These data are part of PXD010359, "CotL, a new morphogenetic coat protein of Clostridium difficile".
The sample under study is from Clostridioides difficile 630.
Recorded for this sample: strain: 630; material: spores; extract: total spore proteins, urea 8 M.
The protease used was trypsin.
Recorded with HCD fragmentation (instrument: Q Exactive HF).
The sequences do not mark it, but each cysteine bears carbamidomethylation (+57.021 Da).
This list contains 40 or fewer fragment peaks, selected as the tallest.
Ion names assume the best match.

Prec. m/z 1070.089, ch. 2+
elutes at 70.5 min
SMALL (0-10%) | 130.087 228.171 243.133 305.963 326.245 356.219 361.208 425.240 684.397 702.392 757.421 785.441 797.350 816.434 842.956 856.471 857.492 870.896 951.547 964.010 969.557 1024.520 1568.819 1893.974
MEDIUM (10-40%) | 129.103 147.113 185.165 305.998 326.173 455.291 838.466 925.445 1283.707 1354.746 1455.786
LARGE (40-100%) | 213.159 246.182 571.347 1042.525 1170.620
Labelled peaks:
- 147.11: y1 +K
- 246.18: y2 +V
- 361.21: y3 +D
- 571.35: y5 +PL
- 702.39: y6 +M
- 816.43: y7 +N
- 1042.53: y9 +PE
- 1170.62: y10 +K
- 1283.71: y11 +I
- 1354.75: y12 +A
- 1455.79: y13 +T
- 842.96: y15^2 +TQ
- 964.01: y17^2 +LE
- 213.16: b2 +VI
- 326.25: b3 +L
- 455.29: b4 +E
- 684.40: b6 +TQ
- 785.44: b7 +T
- 856.47: b8 +A
- 969.56: b9 +I
- 1568.82: b14
- 1893.97: b17 +PLD
- 129.10: y1-H2O
- 130.09: y1-NH3
- 228.17: y2-H2O
- 1024.52: y9-H2O
- 838.47: b8-H2O
- 951.55: b9-H2O
- 185.17: a2
- 243.13: internal LE
- 326.17: internal PLD
- 356.22: internal ILE
- 425.24: internal PLDV
Candidates:
* VILETQTAIKPENMPLDVK | 99%
Modifications: none; Formula: C95H163N23O30S; Calculated monoisotopic mass: 2138.1657 Da; Intensity explained: 92%; Backbone bonds with an ion: 14 of 18; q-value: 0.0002; Protein: endopeptidase La (CD630_05640, Q189A7); Residues: 361-379; Precursor neutral mass: 2138.163 Da; Order taken from the database: V1-I2, T5-Q6, P11-E12, P15-L16